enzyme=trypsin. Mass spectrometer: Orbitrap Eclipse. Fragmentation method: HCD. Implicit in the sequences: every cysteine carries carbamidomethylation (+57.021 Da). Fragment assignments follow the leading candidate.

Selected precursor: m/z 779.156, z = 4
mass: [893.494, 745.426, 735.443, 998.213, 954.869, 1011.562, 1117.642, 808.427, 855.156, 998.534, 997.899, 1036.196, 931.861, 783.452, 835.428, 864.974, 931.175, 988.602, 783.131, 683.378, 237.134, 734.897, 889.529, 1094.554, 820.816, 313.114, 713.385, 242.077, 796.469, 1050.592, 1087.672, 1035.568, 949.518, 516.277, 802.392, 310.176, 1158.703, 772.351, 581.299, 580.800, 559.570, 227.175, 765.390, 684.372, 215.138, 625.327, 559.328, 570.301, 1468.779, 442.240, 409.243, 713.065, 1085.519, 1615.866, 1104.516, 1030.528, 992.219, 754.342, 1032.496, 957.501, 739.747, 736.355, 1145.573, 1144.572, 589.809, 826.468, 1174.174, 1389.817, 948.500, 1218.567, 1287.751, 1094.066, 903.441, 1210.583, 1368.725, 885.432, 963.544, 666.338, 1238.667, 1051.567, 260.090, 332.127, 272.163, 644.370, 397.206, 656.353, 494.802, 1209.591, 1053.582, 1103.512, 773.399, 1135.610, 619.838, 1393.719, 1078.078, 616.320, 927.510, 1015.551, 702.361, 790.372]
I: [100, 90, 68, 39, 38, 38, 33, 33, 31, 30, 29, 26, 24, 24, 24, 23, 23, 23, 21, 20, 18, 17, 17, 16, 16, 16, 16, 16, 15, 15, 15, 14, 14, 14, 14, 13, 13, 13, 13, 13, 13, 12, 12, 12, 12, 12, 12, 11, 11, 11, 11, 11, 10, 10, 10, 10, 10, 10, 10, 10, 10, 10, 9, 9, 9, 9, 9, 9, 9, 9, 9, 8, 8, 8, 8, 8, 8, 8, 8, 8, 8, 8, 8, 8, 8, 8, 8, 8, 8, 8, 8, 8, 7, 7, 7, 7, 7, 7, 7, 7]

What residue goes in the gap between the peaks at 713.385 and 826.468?
Delta = 113.083; match: leucine or isoleucine (L/I) (residue mass 113.084).

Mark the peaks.
272.163 is int. GLT, 310.176 is b3-H2O, 397.206 is b4-H2O, 442.240 is y4, 570.301 is y5, 619.838 is y11++, 656.353 is b6, 683.378 is y6, 684.372 is y12++, 713.385 is b7, 734.897 is y13++, 796.469 is y7, 808.427 is y14++, 826.468 is b8, 864.974 is y15++, 927.510 is b9, 948.500 is y17-H2O++, 957.501 is y17++, 1011.562 is y9, 1094.066 is y20++, 1144.572 is y21++, 1238.667 is y11, 1393.719 is y26++, 1468.779 is y13, 1615.866 is y14

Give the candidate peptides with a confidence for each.
LVDSLQGLTGSEGQIFTENISQLLQSAHK, 0.99

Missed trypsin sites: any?
Zero.

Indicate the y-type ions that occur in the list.
y4, y5, y6, y7, y9, y11, y12, y13, y14, y15, y17, y20, y21 and y26.

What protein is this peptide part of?
Anamorsin (Ciapin1, G3HIL4), residues 28 to 56.